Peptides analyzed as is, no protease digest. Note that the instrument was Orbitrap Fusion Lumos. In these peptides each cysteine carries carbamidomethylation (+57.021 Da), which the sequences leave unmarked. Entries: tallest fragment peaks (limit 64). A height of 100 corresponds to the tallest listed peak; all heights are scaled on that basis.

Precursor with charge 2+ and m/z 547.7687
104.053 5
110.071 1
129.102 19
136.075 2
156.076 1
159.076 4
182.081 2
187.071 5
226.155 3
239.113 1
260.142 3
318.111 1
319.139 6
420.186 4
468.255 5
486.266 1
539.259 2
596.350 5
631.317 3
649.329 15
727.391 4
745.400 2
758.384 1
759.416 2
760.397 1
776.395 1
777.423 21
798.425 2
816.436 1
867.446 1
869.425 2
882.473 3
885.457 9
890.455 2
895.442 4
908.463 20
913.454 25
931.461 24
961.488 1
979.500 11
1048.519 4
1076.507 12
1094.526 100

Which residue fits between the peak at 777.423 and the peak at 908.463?
The separation is 131.040, consistent with methionine (M) at residue mass 131.040.

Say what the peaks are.
1094.526: precursor
913.454: b8
777.423: y6
908.463: y7
649.329: y5
979.500: y8
885.457: a8
319.139: y2
187.071: b2
104.053: imm M
468.255: internal TKTH
159.076: a2
420.186: y3
895.442: b8-H2O
260.142: internal MK
631.317: y5-H2O
890.455: y7-H2O
539.259: precursor-NH3++
759.416: y6-H2O
136.075: imm Y
182.081: y1
239.113: internal TH
776.395: b7
760.397: y6-NH3
961.488: y8-H2O
110.071: imm H
318.111: b3
758.384: b7-H2O

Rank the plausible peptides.
DAMKTKTHY (99%)

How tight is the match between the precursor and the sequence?
Error in ppm: +0.2 (calculated m/z 547.7686).